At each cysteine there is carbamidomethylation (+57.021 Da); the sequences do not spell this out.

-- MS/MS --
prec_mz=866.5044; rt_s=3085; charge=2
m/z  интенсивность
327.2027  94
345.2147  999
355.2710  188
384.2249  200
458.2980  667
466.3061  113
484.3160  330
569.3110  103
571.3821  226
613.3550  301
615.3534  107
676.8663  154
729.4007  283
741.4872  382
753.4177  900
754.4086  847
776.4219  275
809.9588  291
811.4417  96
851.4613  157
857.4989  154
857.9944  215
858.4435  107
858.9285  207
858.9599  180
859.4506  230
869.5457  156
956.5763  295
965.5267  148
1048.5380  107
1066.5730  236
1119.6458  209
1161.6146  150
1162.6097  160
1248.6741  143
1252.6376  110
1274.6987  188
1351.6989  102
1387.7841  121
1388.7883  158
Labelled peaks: 327.2027 -> y3-H2O+, 345.2147 -> y3+, 355.2710 -> b3+, 458.2980 -> y4+, 466.3061 -> b4-H2O+, 484.3160 -> b4+, 571.3821 -> y5+, 613.3550 -> b5+, 741.4872 -> y7+, 753.4177 -> y13++, 776.4219 -> b6+, 809.9588 -> y14++, 857.4989 -> precursor-H2O++, 857.9944 -> precursor-NH3++, 869.5457 -> y8+, 956.5763 -> y9+, 1048.5380 -> b9+, 1119.6458 -> y10+, 1161.6146 -> b10+, 1162.6097 -> b10+ isotope, 1248.6741 -> y11+, 1274.6987 -> b11+, 1387.7841 -> b12+, 1388.7883 -> b12+ isotope
Proposed sequence: LLKEEYSQGLILPTK - high
Formula: C80H134N18O24; Error: +7.2 ppm; Share of listed intensity explained: 68%; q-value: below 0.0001; Precursor neutral mass: 1730.994 Da

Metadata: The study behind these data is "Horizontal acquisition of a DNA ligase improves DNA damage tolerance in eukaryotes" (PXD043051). Sample source (organism): Adineta vaga. Sample conditions: material: whole animal soluble protein extract. Proteins were proteolysed with trypsin. Acquisition instrument: timsTOF Pro.